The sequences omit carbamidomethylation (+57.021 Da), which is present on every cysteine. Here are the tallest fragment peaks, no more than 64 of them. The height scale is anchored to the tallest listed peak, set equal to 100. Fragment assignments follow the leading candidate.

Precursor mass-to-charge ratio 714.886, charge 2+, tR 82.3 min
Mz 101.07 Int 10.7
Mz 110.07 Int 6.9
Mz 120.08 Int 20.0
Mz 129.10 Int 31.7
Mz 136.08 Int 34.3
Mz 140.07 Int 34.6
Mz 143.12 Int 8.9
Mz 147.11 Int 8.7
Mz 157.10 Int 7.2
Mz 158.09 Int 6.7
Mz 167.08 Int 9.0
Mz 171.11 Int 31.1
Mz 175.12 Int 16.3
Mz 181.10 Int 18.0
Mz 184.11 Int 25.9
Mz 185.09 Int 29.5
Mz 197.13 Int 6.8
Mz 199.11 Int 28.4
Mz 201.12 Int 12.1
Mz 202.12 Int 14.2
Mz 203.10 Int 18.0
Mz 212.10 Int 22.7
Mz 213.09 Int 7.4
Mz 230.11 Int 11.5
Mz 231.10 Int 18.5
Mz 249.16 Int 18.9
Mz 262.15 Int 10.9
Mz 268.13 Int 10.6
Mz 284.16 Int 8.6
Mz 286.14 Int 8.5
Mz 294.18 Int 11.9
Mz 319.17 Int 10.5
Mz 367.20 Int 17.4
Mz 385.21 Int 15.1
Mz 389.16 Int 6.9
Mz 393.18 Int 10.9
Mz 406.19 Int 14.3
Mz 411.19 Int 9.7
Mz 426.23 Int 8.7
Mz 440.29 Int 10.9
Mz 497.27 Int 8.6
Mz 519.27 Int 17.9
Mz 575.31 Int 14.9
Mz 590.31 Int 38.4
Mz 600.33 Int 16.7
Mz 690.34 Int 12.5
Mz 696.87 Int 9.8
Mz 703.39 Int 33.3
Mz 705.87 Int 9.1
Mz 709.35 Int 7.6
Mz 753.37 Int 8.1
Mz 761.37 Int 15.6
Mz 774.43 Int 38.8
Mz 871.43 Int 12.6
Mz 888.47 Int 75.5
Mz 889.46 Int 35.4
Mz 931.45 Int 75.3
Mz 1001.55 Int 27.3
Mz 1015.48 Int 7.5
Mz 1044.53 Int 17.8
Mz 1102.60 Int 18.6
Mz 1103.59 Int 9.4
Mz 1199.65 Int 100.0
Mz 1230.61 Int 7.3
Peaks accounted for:
  175.12 y1 +R
  406.19 y3 +CA
  519.27 y4 +I
  590.31 y5 +A
  703.39 y6 +L
  774.43 y7 +A
  888.47 y8 +N
  1001.55 y9 +I
  1102.60 y10 +T
  1199.65 y11 +P
  600.33 y11(2+)
  230.11 b2 +QT
  158.09 y1-NH3
  389.16 y3-NH3
  212.10 b2-H2O
  213.09 b2-NH3
  411.19 b4-NH3
  709.35 b7-NH3
  101.07 a1
  202.12 a2
  705.87 prec-H2O(2+)
  171.11 int(TP-CO)
  181.10 int(TP-H2O)
  199.11 int(TP)
  426.23 int(PTIN)
  497.27 int(PTINA)
Ranked matches: {"QTPTINALAICAR": 0.70, "QTPTLNALAICAR": 0.30}
Leucine and isoleucine cannot be told apart here.
Precursor neutral mass: 1427.757 Da

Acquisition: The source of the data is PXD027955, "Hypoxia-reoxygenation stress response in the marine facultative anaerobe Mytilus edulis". The sample analysed here came from Mytilus edulis. Experimental condition: material: digestive gland mitochondria; extract: phosphoprotein enrichment; treatment: normoxic control. Digestion of the proteins employed trypsin. The instrument was Q Exactive.